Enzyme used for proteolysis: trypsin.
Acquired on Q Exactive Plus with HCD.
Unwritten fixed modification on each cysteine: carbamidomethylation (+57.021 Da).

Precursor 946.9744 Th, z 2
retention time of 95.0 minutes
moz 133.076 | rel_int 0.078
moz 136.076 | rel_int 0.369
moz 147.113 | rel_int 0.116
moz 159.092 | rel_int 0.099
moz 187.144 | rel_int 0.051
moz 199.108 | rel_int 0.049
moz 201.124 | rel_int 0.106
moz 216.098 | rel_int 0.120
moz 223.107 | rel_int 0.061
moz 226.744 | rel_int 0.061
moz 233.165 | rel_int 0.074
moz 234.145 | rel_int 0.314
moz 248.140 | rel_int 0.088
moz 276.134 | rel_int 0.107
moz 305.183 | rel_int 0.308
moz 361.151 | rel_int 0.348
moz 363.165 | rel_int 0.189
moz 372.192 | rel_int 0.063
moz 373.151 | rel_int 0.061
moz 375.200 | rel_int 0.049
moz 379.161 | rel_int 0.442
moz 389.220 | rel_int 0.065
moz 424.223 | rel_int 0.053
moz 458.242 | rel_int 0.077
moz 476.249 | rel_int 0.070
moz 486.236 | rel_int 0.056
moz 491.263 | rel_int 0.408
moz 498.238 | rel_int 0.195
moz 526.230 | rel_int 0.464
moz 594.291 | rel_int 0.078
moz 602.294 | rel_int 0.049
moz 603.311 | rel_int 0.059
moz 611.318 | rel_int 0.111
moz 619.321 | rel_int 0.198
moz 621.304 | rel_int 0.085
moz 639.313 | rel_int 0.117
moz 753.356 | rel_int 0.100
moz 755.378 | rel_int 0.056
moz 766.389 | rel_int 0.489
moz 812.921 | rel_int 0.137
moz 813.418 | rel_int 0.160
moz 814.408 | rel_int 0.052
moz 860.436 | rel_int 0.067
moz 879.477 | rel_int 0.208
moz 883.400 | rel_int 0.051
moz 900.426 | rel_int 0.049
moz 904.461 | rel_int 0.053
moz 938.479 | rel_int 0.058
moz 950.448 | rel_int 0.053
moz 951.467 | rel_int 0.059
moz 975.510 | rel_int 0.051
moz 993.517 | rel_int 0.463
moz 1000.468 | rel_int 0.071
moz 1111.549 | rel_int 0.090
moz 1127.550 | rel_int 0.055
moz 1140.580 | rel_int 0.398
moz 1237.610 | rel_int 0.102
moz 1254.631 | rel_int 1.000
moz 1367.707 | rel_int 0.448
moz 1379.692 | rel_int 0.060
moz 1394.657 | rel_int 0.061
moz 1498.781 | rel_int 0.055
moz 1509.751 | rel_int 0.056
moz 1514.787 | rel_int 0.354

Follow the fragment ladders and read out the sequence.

Precursor neutral mass is 1891.934 Da (m/z 946.9744, charge state 2+).

Stepping through the y ions from the C-terminus, beginning from water plus a proton (19.018):
y1 147.113: +128.095 = K
y2 234.145: +87.032 = S
y3 305.183: +71.038 = A
y4 491.263: +186.080 = W
y5 619.321: +128.058 = Q
y6 766.389: +147.068 = F
y7 879.477: +113.088 = L/I
y8 993.517: +114.040 = N
y9 1140.580: +147.063 = F
y10 1254.631: +114.051 = N
y11 1367.707: +113.076 = L/I
y12 1514.787: +147.080 = F
Taking the last y ion from MH+ leaves 378.15 = a gap of unknown composition

b series read N-terminus first; origin at a proton (1.007):
b ion 379.161: +378.154 = a gap of unknown composition
b ion 526.230: +147.069 = F
b ion 639.313: +113.083 = L/I
b ion 753.356: +114.043 = N
b ion 900.426: +147.070 = F
b ion 1127.550: +227.124 = a gap that fits A + R, or L/I + N, or Q + V (order open)

That gives [378.154 Da]FLNFNLFQWASK; these steps do not settle the rest. Read L as L or I.

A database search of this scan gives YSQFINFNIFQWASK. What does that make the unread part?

YSQ accounts for the 378.154 gap (calc. 378.154).
Its calculated mass is 1891.926 Da, and the precursor gives 1891.934.

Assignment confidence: confident, 99%
Ion assignments:
- 136.08: immonium Y
- 147.11: y(1)
- 159.09: immonium W
- 216.10: int(SQ)
- 223.11: a(2)
- 234.15: y(2)
- 248.14: int(QF-CO)
- 276.13: int(QF)
- 305.18: y(3)
- 361.15: b(3)-H2O
- 363.17: int(SQF)
- 375.20: int(FIN)
- 379.16: b(3)
- 389.22: int(QFI)
- 476.25: int(SQFI)
- 491.26: y(4)
- 498.24: a(4)
- 526.23: b(4)
- 602.29: y(5)-NH3
- 611.32: a(5)
- 619.32: y(5)
- 621.30: b(5)-H2O
- 639.31: b(5)
- 753.36: b(6)
- 766.39: y(6)
- 812.92: y(13)-H2O^2
- 813.42: y(13)-NH3^2
- 879.48: y(7)
- 883.40: b(7)-NH3
- 900.43: b(7)
- 975.51: y(8)-H2O
- 993.52: y(8)
- 1127.55: b(9)
- 1140.58: y(9)
- 1237.61: y(10)-NH3
- 1254.63: y(10)
- 1367.71: y(11)
- 1514.79: y(12)